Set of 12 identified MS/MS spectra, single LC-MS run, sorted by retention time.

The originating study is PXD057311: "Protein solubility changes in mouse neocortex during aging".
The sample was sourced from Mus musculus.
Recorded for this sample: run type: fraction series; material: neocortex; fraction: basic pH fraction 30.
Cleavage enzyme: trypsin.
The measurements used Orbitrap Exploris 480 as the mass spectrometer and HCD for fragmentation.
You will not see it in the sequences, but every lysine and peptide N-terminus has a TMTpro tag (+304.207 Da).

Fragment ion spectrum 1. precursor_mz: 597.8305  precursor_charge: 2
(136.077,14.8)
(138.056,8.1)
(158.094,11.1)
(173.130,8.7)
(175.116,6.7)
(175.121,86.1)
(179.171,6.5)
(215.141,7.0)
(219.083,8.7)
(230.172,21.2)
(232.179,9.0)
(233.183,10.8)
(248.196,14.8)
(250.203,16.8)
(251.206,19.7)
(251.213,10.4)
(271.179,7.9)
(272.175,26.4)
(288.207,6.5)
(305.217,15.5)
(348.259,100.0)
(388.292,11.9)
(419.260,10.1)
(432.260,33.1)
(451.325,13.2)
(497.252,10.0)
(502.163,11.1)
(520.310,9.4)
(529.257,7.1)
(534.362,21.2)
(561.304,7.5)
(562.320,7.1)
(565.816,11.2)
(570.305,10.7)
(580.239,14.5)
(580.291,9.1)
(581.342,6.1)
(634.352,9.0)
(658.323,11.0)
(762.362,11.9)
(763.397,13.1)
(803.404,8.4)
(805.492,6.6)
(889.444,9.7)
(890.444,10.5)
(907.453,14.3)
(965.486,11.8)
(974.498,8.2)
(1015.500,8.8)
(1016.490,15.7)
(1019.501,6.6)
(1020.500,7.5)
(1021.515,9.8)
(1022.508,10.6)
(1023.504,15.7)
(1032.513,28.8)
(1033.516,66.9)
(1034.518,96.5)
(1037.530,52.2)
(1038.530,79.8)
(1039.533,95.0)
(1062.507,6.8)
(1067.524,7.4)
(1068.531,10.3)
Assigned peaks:
| m/z | ion |
|---|---|
| 175.121 | y1 |
| 288.207 | y2 |
| 432.260 | y4 |
| 561.304 | y5 |
| 803.404 | y7 |
| 520.310 | b2 |
| 634.352 | b3 |
| 763.397 | b4 |
| 907.453 | b6 |
| 158.094 | y1-NH3 |
| 271.179 | y2-NH3 |
| 658.323 | y6-NH3 |
| 889.444 | b6-H2O |
| 305.217 | tag ion |
| 890.444 | b6-H2O isotope |
Interpretation: SQNEGSIR
Posterior probability: 0.99
Other candidates: none
Formula: C42[13C]7H84N14[15N]2O18 | Calculated mass: 1193.6325 Da | Measured neutral mass: 1193.646 Da

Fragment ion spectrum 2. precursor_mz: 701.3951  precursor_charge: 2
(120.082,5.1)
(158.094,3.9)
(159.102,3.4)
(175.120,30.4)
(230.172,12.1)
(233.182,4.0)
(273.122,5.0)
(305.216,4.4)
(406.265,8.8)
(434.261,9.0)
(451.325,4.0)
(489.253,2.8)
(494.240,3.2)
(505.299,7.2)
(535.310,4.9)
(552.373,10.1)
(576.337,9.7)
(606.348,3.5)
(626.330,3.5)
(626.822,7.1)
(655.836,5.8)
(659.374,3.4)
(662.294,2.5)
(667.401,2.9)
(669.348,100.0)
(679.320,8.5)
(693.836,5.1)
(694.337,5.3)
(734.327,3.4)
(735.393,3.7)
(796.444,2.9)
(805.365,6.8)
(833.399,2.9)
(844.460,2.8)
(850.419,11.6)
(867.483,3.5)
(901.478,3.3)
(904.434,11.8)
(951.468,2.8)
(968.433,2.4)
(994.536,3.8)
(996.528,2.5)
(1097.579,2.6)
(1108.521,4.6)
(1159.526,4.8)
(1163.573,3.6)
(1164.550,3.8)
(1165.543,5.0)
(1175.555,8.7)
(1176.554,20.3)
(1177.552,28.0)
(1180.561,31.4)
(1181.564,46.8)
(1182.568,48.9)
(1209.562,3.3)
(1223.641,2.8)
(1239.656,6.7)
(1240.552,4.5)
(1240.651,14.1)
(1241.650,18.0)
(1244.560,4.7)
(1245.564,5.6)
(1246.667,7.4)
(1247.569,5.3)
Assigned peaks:
| m/z | ion |
|---|---|
| 451.325 | y1 |
| 552.373 | y2 |
| 667.401 | y3 |
| 796.444 | y4 |
| 867.483 | y5 |
| 996.528 | y6 |
| 406.265 | b1 |
| 535.310 | b2 |
| 606.348 | b3 |
| 735.393 | b4 |
| 850.419 | b5 |
| 951.468 | b6 |
| 305.216 | tag ion |
Interpretation: TEAEDTK
Posterior probability: 0.90
Other candidates: none
Formula: C47[13C]14H102N10[15N]4O22 | Calculated mass: 1400.7644 Da | Measured neutral mass: 1400.776 Da
Likely also present: EAAM[+15.9949]GQGFDR, charge 2, m/z 701.35; its peaks: y1 175.120, y4 494.240, b2 505.299, b3 576.337, y6 679.320, y9 968.433

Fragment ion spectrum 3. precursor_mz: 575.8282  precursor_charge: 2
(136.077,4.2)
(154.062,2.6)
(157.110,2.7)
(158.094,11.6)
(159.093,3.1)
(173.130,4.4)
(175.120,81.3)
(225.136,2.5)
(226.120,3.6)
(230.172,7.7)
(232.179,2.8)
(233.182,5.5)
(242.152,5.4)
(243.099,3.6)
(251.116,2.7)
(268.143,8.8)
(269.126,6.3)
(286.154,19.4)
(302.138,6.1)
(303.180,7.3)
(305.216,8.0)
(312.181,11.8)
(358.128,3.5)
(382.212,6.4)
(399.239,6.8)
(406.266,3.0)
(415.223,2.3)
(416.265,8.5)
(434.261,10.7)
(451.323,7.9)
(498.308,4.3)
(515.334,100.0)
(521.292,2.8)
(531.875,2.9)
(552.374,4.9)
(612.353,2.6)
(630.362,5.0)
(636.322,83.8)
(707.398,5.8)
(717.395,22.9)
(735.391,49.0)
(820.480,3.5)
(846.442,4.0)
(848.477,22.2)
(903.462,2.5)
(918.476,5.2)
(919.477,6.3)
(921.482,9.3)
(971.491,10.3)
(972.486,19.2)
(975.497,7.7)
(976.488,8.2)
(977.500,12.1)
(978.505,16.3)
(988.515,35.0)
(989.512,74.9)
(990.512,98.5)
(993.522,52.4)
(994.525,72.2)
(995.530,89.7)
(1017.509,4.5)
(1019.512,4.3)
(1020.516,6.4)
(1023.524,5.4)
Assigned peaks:
| m/z | ion |
|---|---|
| 175.120 | y1 |
| 303.180 | y2 |
| 416.265 | y3 |
| 515.334 | y4 |
| 630.362 | y5 |
| 717.395 | y6 |
| 434.261 | b1 |
| 521.292 | b2 |
| 636.322 | b3 |
| 735.391 | b4 |
| 848.477 | b5 |
| 157.110 | y1-H2O |
| 158.094 | y1-NH3 |
| 286.154 | y2-NH3 |
| 399.239 | y3-NH3 |
| 498.308 | y4-NH3 |
| 612.353 | y5-H2O |
| 406.266 | a1 |
| 707.398 | a4 |
| 820.480 | a5 |
| 302.138 | internal-SDV |
| 415.223 | internal-SDVL |
| 305.216 | tag ion |
Interpretation: ESDVLQR
Posterior probability: 0.99
Other candidates: none
Formula: C42[13C]7H84N12[15N]2O17 | Calculated mass: 1149.6314 Da | Measured neutral mass: 1149.642 Da

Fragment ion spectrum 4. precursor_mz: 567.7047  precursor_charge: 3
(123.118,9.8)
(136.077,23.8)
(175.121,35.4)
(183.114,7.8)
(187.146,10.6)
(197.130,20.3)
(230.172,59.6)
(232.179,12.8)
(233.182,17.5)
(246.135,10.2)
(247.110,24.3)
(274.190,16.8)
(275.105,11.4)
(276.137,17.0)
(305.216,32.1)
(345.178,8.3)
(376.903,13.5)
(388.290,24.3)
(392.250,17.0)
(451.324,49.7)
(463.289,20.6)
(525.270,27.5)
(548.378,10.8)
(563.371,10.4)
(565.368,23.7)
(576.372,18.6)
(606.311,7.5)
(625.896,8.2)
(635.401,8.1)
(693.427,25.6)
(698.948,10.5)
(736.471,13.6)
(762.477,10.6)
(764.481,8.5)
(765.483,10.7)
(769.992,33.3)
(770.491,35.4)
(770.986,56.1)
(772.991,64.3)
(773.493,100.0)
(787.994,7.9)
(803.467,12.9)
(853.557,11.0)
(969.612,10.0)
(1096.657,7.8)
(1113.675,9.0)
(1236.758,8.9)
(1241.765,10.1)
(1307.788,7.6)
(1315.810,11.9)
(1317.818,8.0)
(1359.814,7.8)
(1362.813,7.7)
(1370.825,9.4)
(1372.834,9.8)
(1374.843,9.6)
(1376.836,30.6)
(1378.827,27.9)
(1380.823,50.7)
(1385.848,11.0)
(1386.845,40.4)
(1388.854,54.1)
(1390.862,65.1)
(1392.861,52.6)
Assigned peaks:
| m/z | ion |
|---|---|
| 451.324 | y1 |
| 565.368 | y2 |
| 693.427 | y3 |
| 563.371 | y4++ |
| 392.250 | b1 |
| 463.289 | b2 |
| 576.372 | b3 |
| 625.896 | b6++ |
| 548.378 | a3 |
| 305.216 | tag ion |
Interpretation: SALKQNK
Posterior probability: 0.90
Other candidates: none
Formula: C57[13C]21H136N14[15N]6O20 | Calculated mass: 1700.0766 Da | Measured neutral mass: 1700.092 Da

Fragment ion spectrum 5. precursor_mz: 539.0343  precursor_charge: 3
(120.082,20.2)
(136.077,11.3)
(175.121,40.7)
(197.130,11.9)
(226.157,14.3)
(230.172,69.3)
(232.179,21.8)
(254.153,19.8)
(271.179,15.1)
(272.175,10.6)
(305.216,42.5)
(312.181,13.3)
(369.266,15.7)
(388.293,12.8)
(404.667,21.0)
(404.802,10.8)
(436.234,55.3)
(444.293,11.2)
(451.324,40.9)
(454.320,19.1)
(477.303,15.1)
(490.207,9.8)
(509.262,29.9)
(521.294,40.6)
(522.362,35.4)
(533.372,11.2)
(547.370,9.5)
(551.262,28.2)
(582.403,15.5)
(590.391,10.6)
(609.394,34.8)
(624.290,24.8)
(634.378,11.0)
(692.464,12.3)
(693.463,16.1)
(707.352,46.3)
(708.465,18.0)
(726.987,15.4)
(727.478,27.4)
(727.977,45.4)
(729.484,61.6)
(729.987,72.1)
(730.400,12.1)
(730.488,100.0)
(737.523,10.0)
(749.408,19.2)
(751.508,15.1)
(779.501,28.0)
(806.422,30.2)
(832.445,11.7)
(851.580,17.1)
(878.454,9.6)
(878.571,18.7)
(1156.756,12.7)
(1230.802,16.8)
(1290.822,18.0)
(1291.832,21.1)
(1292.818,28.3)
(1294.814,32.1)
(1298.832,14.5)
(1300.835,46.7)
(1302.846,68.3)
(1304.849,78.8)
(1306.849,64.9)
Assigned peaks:
| m/z | ion |
|---|---|
| 451.324 | y1 |
| 522.362 | y2 |
| 609.394 | y3 |
| 708.465 | y4 |
| 779.501 | y5 |
| 878.571 | y6 |
| 737.523 | b1 |
| 369.266 | b1++ |
| 454.320 | b3++ |
| 547.370 | b5++ |
| 305.216 | tag ion |
Interpretation: KVAVSAK
Posterior probability: 0.90
Other candidates: none
Formula: C55[13C]21H134N12[15N]6O18 | Calculated mass: 1614.0650 Da | Measured neutral mass: 1614.081 Da

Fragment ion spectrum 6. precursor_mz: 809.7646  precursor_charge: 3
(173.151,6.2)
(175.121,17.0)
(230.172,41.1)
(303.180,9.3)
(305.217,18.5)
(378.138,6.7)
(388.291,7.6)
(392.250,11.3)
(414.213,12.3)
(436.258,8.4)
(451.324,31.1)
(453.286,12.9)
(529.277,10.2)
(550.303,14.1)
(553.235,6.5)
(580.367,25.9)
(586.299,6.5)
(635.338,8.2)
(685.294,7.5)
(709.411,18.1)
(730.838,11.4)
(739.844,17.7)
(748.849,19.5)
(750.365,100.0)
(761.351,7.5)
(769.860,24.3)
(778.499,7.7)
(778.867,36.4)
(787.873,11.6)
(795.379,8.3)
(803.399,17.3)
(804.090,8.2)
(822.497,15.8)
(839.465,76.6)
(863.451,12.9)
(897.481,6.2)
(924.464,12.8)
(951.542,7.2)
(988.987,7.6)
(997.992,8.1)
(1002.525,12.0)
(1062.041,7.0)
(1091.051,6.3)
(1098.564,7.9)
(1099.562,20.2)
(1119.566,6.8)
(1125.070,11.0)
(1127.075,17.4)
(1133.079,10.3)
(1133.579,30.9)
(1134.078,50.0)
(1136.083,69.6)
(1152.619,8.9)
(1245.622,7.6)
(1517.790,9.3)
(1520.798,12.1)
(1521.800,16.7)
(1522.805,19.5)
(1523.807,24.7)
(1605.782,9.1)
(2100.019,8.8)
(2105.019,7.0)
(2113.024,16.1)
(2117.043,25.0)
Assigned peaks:
| m/z | ion |
|---|---|
| 451.324 | y1 |
| 580.367 | y2 |
| 709.411 | y3 |
| 822.497 | y4 |
| 951.542 | y5 |
| 1152.619 | y7 |
| 839.465 | y11++ |
| 392.250 | b1 |
| 635.338 | b3 |
| 750.365 | b4 |
| 863.451 | b5 |
| 1605.782 | b11 |
| 803.399 | b11++ |
| 924.464 | b13++ |
| 988.987 | b14++ |
| 1002.525 | b6-NH3 |
| 804.090 | prec-NH3+++ |
| 305.217 | tag ion |
Interpretation: SNEDLRQQNSELEEK
Posterior probability: 0.99
Other candidates: none
Formula: C88[13C]14H169N25[15N]4O38 | Calculated mass: 2426.2534 Da | Measured neutral mass: 2426.272 Da

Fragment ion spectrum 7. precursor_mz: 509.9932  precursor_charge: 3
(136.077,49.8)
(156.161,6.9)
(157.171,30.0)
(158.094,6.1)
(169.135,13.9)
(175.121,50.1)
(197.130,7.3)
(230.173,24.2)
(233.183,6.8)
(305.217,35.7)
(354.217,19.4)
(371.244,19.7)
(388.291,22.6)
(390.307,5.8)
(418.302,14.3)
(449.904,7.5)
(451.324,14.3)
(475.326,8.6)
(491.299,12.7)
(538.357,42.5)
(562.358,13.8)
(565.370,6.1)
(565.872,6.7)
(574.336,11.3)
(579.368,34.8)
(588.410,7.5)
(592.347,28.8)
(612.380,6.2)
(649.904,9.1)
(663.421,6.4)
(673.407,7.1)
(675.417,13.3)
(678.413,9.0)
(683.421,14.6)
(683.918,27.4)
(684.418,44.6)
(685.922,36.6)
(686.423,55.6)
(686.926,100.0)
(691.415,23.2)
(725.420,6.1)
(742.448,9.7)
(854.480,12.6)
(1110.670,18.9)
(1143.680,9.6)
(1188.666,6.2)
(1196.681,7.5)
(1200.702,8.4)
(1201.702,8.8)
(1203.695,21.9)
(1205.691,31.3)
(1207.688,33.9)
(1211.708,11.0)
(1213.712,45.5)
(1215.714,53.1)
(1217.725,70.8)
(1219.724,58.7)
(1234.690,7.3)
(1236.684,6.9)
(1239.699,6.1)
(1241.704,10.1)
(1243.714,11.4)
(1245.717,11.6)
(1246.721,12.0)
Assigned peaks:
| m/z | ion |
|---|---|
| 175.121 | y1 |
| 371.244 | y3 |
| 1110.670 | y7 |
| 418.302 | b1 |
| 475.326 | b2 |
| 562.358 | b3 |
| 725.420 | b4 |
| 579.368 | b5++ |
| 158.094 | y1-NH3 |
| 354.217 | y3-NH3 |
| 390.307 | a1 |
| 136.077 | imm. Y |
| 305.217 | tag ion |
Interpretation: LGSYKPVR
Posterior probability: 0.98
Other candidates: none
Formula: C58[13C]14H120N14[15N]4O17 | Calculated mass: 1526.9430 Da | Measured neutral mass: 1526.958 Da

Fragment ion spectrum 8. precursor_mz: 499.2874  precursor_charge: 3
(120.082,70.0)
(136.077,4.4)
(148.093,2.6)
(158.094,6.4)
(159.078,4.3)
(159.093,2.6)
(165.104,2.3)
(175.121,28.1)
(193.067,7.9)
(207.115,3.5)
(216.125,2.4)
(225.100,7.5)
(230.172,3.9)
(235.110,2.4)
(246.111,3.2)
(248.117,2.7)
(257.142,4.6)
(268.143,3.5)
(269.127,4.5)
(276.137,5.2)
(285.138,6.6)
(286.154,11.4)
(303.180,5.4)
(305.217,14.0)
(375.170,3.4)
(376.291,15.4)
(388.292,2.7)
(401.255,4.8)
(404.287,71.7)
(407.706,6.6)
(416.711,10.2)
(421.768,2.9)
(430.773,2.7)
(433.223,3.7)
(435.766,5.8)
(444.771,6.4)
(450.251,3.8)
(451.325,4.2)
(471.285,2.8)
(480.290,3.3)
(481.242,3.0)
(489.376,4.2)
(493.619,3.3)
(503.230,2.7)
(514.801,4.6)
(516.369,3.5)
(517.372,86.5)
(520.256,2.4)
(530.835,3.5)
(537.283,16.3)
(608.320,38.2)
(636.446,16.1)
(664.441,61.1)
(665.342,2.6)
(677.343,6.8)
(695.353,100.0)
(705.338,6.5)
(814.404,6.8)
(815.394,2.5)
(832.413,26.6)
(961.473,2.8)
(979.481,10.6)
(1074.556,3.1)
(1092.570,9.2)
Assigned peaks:
| m/z | ion |
|---|---|
| 175.121 | y1 |
| 303.180 | y2 |
| 450.251 | y3 |
| 537.283 | y4 |
| 608.320 | y5 |
| 695.353 | y6 |
| 832.413 | y7 |
| 416.711 | y7++ |
| 979.481 | y8 |
| 1092.570 | y9 |
| 404.287 | b1 |
| 517.372 | b2 |
| 664.441 | b3 |
| 401.255 | b4++ |
| 444.771 | b5++ |
| 480.290 | b6++ |
| 158.094 | y1-NH3 |
| 286.154 | y2-NH3 |
| 433.223 | y3-NH3 |
| 520.256 | y4-NH3 |
| 677.343 | y6-H2O |
| 814.404 | y7-H2O |
| 815.394 | y7-NH3 |
| 407.706 | y7-H2O++ |
| 961.473 | y8-H2O |
| 481.242 | y8-H2O++ |
| 1074.556 | y9-H2O |
| 435.766 | b5-H2O++ |
| 471.285 | b6-H2O++ |
| 514.801 | b7-H2O++ |
| 376.291 | a1 |
| 489.376 | a2 |
| 636.446 | a3 |
| 159.078 | internal-SA |
| 207.115 | internal-SF-CO |
| 225.100 | internal-HS |
| 235.110 | internal-SF |
| 246.111 | internal-SAS |
| 257.142 | internal-FH-CO |
| 276.137 | internal-FQ |
| 285.138 | internal-FH |
| 120.082 | imm. F |
| 305.217 | tag ion |
Interpretation: VLFHSASFQR
Posterior probability: 0.99
Other candidates: none
Formula: C63[13C]7H107N17[15N]2O17 | Calculated mass: 1494.8268 Da | Measured neutral mass: 1494.840 Da

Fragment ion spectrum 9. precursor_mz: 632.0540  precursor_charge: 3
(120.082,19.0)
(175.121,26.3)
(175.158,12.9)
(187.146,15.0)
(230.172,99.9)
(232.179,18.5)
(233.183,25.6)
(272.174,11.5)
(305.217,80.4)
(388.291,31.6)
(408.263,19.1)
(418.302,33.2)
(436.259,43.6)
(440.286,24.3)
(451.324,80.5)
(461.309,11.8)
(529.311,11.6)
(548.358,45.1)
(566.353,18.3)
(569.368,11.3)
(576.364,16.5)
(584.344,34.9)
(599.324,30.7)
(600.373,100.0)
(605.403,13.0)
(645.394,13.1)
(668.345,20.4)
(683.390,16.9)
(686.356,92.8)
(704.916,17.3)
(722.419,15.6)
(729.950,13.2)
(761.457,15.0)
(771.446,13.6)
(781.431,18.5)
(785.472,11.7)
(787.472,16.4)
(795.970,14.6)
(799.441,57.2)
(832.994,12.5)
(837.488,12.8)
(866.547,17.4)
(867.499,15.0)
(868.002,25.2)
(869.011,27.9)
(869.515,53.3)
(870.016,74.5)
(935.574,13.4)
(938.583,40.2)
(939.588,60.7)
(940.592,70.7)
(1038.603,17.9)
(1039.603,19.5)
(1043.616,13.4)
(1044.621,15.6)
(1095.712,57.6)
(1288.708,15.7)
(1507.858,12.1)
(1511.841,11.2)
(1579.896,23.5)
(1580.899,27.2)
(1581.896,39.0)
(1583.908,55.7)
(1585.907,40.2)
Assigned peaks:
| m/z | ion |
|---|---|
| 451.324 | y1 |
| 566.353 | y2 |
| 1095.712 | y4 |
| 548.358 | y4++ |
| 729.950 | y7++ |
| 436.259 | b1 |
| 599.324 | b2 |
| 686.356 | b3 |
| 799.441 | b4 |
| 722.419 | b7++ |
| 668.345 | b3-H2O |
| 781.431 | b4-H2O |
| 408.263 | a1 |
| 771.446 | a4 |
| 645.394 | internal-PKD |
| 305.217 | tag ion |
Interpretation: MYSIPKDK
Posterior probability: 0.99
Other candidates: none
Formula: C68[13C]21H147N13[15N]6O22S | Calculated mass: 1893.1215 Da | Measured neutral mass: 1893.140 Da

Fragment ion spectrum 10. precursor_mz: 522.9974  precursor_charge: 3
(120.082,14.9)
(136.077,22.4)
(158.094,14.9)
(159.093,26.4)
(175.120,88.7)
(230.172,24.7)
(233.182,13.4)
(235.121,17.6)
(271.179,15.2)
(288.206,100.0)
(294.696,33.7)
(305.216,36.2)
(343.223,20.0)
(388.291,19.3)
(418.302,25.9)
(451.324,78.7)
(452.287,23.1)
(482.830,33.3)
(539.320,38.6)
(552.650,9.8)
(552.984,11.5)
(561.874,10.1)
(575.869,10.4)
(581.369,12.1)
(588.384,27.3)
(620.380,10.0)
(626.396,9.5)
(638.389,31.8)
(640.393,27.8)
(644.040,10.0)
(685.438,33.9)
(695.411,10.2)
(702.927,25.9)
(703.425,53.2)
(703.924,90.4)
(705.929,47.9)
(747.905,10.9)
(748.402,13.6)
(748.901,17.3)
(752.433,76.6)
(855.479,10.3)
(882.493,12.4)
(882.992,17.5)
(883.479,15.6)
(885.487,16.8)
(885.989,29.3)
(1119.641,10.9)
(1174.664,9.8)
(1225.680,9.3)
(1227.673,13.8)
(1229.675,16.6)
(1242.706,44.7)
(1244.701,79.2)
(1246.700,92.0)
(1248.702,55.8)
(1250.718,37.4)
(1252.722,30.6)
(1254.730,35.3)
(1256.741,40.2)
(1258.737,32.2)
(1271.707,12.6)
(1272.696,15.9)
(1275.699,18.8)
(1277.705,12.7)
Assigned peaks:
| m/z | ion |
|---|---|
| 175.120 | y1 |
| 288.206 | y2 |
| 418.302 | b1 |
| 482.830 | b3++ |
| 575.869 | b4++ |
| 640.393 | b5++ |
| 158.094 | y1-NH3 |
| 271.179 | y2-NH3 |
| 159.093 | imm. W |
| 305.216 | tag ion |
Interpretation: LKNWEIR
Posterior probability: 0.99
Other candidates: none
Formula: C60[13C]14H121N15[15N]4O17 | Calculated mass: 1565.9539 Da | Measured neutral mass: 1565.970 Da
Likely also present: FSVNMPHK, charge 3, m/z 523.31; its peaks: y1 451.324, b2 539.320, y2 588.384, b3 638.389, y3 685.438, b4 752.433, b5 883.479

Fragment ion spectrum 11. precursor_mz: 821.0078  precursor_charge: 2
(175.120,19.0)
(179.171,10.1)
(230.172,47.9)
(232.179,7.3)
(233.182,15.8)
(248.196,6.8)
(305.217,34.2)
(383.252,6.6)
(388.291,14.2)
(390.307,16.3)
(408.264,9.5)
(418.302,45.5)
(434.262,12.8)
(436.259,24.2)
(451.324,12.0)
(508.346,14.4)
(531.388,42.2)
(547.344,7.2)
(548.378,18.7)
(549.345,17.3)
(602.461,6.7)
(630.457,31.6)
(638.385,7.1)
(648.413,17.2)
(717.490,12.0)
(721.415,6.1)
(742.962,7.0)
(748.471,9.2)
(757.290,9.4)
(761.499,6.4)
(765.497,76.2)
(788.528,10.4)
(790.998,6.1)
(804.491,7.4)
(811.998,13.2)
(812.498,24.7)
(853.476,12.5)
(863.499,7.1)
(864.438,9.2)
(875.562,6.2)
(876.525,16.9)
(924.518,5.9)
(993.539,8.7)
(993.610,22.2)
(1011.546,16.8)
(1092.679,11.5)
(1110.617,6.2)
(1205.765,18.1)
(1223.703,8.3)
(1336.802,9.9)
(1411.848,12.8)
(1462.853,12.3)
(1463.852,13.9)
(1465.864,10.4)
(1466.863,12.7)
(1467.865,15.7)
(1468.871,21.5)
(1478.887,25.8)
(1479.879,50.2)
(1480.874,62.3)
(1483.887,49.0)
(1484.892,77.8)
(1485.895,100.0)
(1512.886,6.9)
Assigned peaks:
| m/z | ion |
|---|---|
| 175.120 | y1 |
| 765.497 | y4 |
| 383.252 | y4++ |
| 993.610 | y6 |
| 1092.679 | y7 |
| 1205.765 | y8 |
| 436.259 | b1 |
| 549.345 | b2 |
| 648.413 | b3 |
| 761.499 | b4 |
| 876.525 | b5 |
| 748.471 | y4-NH3 |
| 863.499 | y5-NH3 |
| 408.264 | a1 |
| 812.498 | prec-NH3++ |
| 305.217 | tag ion |
Interpretation: MLVIDASKR
Posterior probability: 0.90
Other candidates: none
Formula: C60[13C]14H131N15[15N]4O19S | Calculated mass: 1639.9940 Da | Measured neutral mass: 1640.001 Da

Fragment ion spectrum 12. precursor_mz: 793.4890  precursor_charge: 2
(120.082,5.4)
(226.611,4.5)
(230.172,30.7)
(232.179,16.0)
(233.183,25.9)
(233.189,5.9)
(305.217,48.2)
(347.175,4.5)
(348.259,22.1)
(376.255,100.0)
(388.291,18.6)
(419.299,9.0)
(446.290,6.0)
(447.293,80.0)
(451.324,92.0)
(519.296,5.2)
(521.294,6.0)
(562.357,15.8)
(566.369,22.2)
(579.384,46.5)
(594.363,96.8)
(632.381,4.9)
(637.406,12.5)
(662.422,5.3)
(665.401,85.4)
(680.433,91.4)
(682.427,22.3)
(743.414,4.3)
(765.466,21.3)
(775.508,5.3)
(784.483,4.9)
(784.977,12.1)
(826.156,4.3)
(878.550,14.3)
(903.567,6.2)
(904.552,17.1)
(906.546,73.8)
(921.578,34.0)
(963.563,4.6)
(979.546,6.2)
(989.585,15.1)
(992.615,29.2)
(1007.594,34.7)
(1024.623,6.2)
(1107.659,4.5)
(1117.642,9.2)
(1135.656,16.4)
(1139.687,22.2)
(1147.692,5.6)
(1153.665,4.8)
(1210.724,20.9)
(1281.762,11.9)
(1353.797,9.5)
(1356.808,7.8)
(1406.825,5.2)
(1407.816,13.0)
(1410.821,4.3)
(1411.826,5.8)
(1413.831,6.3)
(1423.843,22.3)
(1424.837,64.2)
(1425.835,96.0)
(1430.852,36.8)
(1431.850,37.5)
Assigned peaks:
| m/z | ion |
|---|---|
| 451.324 | y1 |
| 579.384 | y2 |
| 680.433 | y3 |
| 921.578 | y5 |
| 992.615 | y6 |
| 1139.687 | y7 |
| 1210.724 | y8 |
| 376.255 | b1 |
| 447.293 | b2 |
| 594.363 | b3 |
| 665.401 | b4 |
| 906.546 | b6 |
| 1007.594 | b7 |
| 1135.656 | b8 |
| 562.357 | y2-NH3 |
| 662.422 | y3-H2O |
| 775.508 | y4-H2O |
| 903.567 | y5-H2O |
| 904.552 | y5-NH3 |
| 989.585 | b7-H2O |
| 1117.642 | b8-H2O |
| 348.259 | a1 |
| 419.299 | a2 |
| 566.369 | a3 |
| 637.406 | a4 |
| 878.550 | a6 |
| 1107.659 | a8 |
| 784.483 | prec-H2O++ |
| 784.977 | prec-NH3++ |
| 347.175 | internal-FAQ |
| 120.082 | imm. F |
| 305.217 | tag ion |
Interpretation: AAFAQLTQK
Posterior probability: 0.99
Other candidates: none
Formula: C60[13C]14H122N14[15N]4O19 | Calculated mass: 1584.9485 Da | Measured neutral mass: 1584.963 Da